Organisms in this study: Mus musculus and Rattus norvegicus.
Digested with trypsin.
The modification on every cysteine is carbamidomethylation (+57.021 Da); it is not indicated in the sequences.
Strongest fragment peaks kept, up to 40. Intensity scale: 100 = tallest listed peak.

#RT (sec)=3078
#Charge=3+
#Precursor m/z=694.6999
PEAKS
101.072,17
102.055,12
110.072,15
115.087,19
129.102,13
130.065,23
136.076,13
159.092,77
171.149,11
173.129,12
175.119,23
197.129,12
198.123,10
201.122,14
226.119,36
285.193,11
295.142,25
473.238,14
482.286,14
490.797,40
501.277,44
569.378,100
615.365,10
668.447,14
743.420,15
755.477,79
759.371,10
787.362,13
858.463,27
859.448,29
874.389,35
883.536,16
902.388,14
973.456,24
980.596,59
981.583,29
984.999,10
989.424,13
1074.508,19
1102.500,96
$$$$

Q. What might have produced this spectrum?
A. LSN(deam)GRTEDVEPQSVPLLAR
Confidence: high

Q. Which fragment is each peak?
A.
569.38 y5
1102.50 b10
755.48 y7
980.60 y9
490.80 y9^2+
226.12 PQ internal
874.39 b8
973.46 b9
175.12 y1
1074.51 a10
101.07 imm(Q)
883.54 y8
482.29 y9-NH3^2+
201.12 b2
668.45 y6
102.06 imm(E)
197.13 VP internal
173.13 a2
285.19 y5^2+
759.37 b7
985.00 y18^2+
198.12 PQ-CO internal

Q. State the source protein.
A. Receptor-type tyrosine-protein phosphatase alpha (Ptpra, P18052, Mus musculus), residues 183 to 201; it is shared, with other genes numbering 2.